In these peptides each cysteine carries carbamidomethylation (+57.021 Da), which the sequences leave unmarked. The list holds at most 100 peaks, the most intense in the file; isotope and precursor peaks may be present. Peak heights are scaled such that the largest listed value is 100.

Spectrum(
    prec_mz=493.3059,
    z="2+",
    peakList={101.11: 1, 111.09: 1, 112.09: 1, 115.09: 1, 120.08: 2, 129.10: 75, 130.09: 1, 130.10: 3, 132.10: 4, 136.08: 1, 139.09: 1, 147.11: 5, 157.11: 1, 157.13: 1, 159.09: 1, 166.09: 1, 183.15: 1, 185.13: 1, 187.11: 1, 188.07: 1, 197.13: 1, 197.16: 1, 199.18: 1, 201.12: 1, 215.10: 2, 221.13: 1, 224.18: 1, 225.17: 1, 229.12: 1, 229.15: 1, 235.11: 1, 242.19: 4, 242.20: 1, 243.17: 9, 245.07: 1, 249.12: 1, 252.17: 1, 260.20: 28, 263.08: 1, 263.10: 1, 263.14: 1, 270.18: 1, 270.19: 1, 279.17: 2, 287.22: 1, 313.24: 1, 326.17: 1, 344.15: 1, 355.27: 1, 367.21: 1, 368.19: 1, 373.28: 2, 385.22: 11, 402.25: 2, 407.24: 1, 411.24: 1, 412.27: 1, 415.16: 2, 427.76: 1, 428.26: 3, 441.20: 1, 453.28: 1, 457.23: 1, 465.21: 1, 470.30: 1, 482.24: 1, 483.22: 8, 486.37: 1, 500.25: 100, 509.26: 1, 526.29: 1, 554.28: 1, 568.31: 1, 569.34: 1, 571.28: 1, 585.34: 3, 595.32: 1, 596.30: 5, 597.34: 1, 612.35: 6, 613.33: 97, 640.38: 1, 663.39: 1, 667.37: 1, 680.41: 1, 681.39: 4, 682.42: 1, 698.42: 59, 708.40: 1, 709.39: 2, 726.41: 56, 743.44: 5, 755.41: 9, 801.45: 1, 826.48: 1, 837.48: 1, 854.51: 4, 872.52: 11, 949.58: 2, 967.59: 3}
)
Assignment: RIDDLIKL [75%]; else IRDDLLKI [25%]
Different peptides fit this precursor.
Precursor neutral mass: 984.597 Da
Fragment annotation (best match): imm. K at 101.11 | imm. R-NH3 at 112.09 | y(1) at 132.10 | ID-CO internal at 201.12 | ID internal at 229.12 | y(2)-H2O at 242.19 | a(2) at 242.20 | y(2)-NH3 at 243.17 | y(2) at 260.20 | b(2) at 270.19 | IDD internal at 344.15 | y(3)-H2O at 355.27 | b(3)-H2O at 367.21 | b(3)-NH3 at 368.19 | y(3) at 373.28 | b(3) at 385.22 | b(7)++ at 427.76 | IDDL internal at 457.23 | b(4)-H2O at 482.24 | b(4)-NH3 at 483.22 | y(4) at 486.37 | b(4) at 500.25 | a(5) at 585.34 | b(5)-H2O at 595.32 | b(5)-NH3 at 596.30 | b(5) at 613.33 | a(6) at 698.42 | b(6)-H2O at 708.40 | b(6)-NH3 at 709.39 | b(6) at 726.41 | b(7)-NH3 at 837.48 | b(7) at 854.51

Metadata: Taxon: Caenorhabditis elegans. The sample: strain: syp-4::ha(ie29); gfp::cosa-1(meIs8); genotype: HA-tagged SYP-4, GFP-tagged COSA-1; material: meiotic nuclei from germline; time: young adult (48 hours after L1); medium: peptone-enriched nematode growth medium with E. coli OP50; treatment: bait: anti-HA antibody (SYP-4::HA); extract: anti-HA immunoprecipitation, in-gel digestion. Proteolysis: chymotrypsin.